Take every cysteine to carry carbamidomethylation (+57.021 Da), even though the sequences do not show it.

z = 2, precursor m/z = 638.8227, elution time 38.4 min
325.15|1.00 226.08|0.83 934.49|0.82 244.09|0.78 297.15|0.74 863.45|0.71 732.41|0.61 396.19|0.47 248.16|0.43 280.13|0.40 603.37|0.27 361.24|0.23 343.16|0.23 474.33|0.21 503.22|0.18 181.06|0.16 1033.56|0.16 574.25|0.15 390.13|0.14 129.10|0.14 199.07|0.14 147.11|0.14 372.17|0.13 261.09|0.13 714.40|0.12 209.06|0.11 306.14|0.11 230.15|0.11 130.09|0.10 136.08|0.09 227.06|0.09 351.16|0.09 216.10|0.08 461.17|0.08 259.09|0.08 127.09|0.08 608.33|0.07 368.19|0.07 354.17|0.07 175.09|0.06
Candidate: ENVAMEELITK (very high)
Formula: C54H93N13O20S; Precursor mass error: -5.6 ppm; Order taken from the database: E1-N2
Peak identities: 325.15 (b3-H2O), 226.08 (b2-H2O), 934.49 (y8), 244.09 (b2), 863.45 (y7), 732.41 (y6), 396.19 (b4-H2O), 248.16 (y2), 603.37 (y5), 361.24 (y3), 343.16 (b3), 474.33 (y4), 503.22 (MEEL internal), 1033.56 (y9), 390.13 (MEE internal), 129.10 (y1-H2O), 147.11 (y1), 372.17 (EEL internal), 261.09 (ME internal), 714.40 (y6-H2O), 230.15 (y2-H2O), 130.09 (y1-NH3), 227.06 (b2-NH3), 216.10 (a2), 461.17 (AMEE internal), 259.09 (EE internal), 354.17 (EEL-H2O internal)

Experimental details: The sample was obtained from Homo sapiens. Fragmentation was carried out by HCD.